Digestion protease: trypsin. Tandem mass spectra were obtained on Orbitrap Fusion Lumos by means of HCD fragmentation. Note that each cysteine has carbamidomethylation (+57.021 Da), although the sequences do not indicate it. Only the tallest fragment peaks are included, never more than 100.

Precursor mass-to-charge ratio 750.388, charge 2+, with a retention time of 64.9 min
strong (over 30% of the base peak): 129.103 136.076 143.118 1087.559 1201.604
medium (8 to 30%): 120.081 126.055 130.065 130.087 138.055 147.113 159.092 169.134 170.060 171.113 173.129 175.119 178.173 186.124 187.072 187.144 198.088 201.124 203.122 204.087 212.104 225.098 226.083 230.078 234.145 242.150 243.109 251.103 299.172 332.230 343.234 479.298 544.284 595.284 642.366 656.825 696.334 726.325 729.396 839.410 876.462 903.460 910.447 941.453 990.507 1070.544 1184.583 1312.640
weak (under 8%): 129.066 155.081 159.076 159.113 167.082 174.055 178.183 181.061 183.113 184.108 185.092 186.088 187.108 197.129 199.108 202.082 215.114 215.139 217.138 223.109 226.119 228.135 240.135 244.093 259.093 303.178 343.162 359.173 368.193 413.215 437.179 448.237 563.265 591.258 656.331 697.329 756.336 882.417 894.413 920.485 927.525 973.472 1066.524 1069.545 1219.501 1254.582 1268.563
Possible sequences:
- GIQNPNFSYFGKK (confidence 99%)
Calculated monoisotopic mass: 1498.7569 Da
Explained intensity: 54%
Residues the ladder does not order: G1-I2, G11-K12
Annotation: y9 (1087.56); a2 (143.12); immonium Y (136.08); y1-H2O (129.10); y10 (1201.60); int. QN (243.11); b3 (299.17); immonium F (120.08); b2 (171.11); int. NP (212.10); y6 (729.40); y4 (479.30); y1 (147.11); y7 (876.46); y8 (990.51); y9++ (544.28); y3 (332.23); y5 (642.37); y10-NH3 (1184.58); y1-NH3 (130.09); int. GK (186.12); int. IQ (242.15); y11-NH3++ (656.83); y11-NH3 (1312.64); int. SY (251.10); int. PNF (359.17); y11-H2O++ (656.33); int. PNFSYF (756.34); y9-H2O (1069.55); int. QN-CO (215.11); y8-NH3 (973.47); int. SY-CO (223.11); int. NP-CO (184.11); b4 (413.22)